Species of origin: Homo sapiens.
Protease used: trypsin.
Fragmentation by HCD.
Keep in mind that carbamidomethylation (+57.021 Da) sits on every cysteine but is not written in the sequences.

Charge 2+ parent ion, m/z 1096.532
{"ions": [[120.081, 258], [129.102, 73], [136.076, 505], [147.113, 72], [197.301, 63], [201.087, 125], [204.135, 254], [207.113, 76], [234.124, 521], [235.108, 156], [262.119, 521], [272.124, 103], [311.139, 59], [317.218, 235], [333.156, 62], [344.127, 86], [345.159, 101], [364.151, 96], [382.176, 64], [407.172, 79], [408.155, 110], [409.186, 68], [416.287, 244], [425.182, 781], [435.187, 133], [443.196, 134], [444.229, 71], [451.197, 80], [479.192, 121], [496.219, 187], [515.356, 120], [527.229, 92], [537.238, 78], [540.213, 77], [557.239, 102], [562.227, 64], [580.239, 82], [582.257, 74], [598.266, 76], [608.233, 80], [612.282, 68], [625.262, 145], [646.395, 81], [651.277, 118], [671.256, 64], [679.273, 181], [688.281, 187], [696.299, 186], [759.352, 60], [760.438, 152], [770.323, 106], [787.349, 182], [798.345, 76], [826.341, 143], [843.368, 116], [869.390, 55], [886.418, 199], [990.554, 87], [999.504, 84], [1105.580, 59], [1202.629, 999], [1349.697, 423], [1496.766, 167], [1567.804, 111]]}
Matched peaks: Imm-F at 120.081 | y1-18 at 129.102 | Imm-Y at 136.076 | y1 at 147.113 | int. AE at 201.087 | y2 at 204.135 | int. YA-28 at 207.113 | a2 at 234.124 | int. YA at 235.108 | b2 at 262.119 | int. AEA at 272.124 | int. FY at 311.139 | y3 at 317.218 | int. PDM at 344.127 | int. MVN at 345.159 | int. YAE at 364.151 | int. FYA at 382.176 | b3-18 at 407.172 | b3-17 at 408.155 | y4 at 416.287 | b3 at 425.182 | int. YAEA at 435.187 | int. PDMV at 443.196 | int. VNMV at 444.229 | b4-17 at 479.192 | b4 at 496.219 | y5 at 515.356 | int. PDMVN at 557.239 | b5-17 at 608.233 | b5 at 625.262 | y6 at 646.395 | b6-17 at 679.273 | int. PDMVNM at 688.281 | b6 at 696.299 | y7 at 760.438 | b7-17 at 826.341 | b7 at 843.368 | y9 at 990.554 | y10 at 1105.580 | y11 at 1202.629 | y12 at 1349.697 | y13 at 1496.766 | y14 at 1567.804
Top candidate: NFYAEAFFPDMVNMVVLGK (prob. 99%)
Mods: none; From protein: Protein-arginine deiminase type-1 (PADI1, Q9ULC6); Protein's organism: Homo sapiens; Observed mass: 2191.049 Da; Order taken from the database: N1-F2, M11-V12